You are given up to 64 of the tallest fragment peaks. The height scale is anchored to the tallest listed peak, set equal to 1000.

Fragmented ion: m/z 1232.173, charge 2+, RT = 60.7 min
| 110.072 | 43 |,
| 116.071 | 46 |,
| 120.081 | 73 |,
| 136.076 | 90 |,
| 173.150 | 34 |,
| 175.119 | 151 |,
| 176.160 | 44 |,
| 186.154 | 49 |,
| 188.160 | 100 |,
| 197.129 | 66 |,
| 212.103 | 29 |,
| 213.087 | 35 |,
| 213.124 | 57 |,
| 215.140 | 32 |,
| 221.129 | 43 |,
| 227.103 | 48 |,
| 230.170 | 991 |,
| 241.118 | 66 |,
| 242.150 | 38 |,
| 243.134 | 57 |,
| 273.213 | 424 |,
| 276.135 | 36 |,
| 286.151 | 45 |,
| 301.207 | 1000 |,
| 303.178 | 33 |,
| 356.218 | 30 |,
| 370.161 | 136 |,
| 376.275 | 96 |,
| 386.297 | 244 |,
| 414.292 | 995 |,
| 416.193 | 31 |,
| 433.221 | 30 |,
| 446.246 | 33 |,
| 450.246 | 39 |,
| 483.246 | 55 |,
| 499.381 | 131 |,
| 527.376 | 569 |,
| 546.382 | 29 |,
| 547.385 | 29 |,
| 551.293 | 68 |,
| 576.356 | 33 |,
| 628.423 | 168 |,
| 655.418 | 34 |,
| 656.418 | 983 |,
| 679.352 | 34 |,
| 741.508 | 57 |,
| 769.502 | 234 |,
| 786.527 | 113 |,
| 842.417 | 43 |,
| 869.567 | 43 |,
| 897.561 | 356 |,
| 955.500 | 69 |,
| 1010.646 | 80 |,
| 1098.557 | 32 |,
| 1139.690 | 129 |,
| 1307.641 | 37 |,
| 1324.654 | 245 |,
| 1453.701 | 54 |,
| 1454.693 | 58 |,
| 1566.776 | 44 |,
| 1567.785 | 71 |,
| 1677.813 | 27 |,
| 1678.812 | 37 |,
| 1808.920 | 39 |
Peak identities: 175.12 y1 +R | 303.18 y2 +Q | 450.25 y3 +F | 551.29 y4 +T | 679.35 y5 +Q | 842.42 y6 +Y | 955.50 y7 +L | 1098.56 y8 +E(+14.02) | 1324.65 y10 +PE | 1453.70 y11 +E | 1566.78 y12 +L | 301.21 b1 +(+229.16)-A | 414.29 b2 +L | 527.38 b3 +L | 656.42 b4 +E | 769.50 b5 +L | 897.56 b6 +Q | 1010.65 b7 +L | 1139.69 b8 +E | 286.15 y2-NH3 | 433.22 y3-NH3 | 1677.81 y13-NH3 | 273.21 a1 | 386.30 a2 | 499.38 a3 | 628.42 a4 | 741.51 a5 | 869.57 a6 | 215.14 internal-LE-CO | 227.10 internal-EP | 242.15 internal-LQ | 243.13 internal-LE | 276.14 internal-FQ | 356.22 internal-LLE | 370.16 internal-PEE(+14.02) | 483.25 internal-PEE(+14.02)L | 120.08 imm. F | 136.08 imm. Y | 230.17 tag ion | 1454.69 y11 isotope | 1567.79 y12 isotope | 1678.81 y13-NH3 isotope
Proposed sequence: (+229.16)-ALLELQLEPEE(+14.02)LYQTFQR
ID confidence: low
Competing matches: (+229.16)-ALLELQLEPEE(+14.02)IYQTFQR [low]
Neutral mass: 2462.331 Da

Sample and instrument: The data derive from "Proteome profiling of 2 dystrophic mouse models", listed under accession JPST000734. The sample was sourced from Mus musculus. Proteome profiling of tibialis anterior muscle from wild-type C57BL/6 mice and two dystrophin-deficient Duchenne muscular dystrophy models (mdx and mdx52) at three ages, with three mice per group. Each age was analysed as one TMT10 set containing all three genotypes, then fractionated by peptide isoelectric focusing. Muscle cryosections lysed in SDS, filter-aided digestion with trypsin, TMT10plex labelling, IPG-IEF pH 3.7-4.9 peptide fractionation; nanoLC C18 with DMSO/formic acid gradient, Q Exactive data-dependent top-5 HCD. Sample conditions: strain: C57BL/6 background; material: tibialis anterior muscle; health: mixed: healthy and Duchenne muscular dystrophy models; time: 16 weeks of age; multiplexed genotypes: wild type, mdx, mdx52 (3 mice each); fraction: IEF fraction 35. Digestion: trypsin. Instrument used: Q Exactive. Fragmentation used: HCD.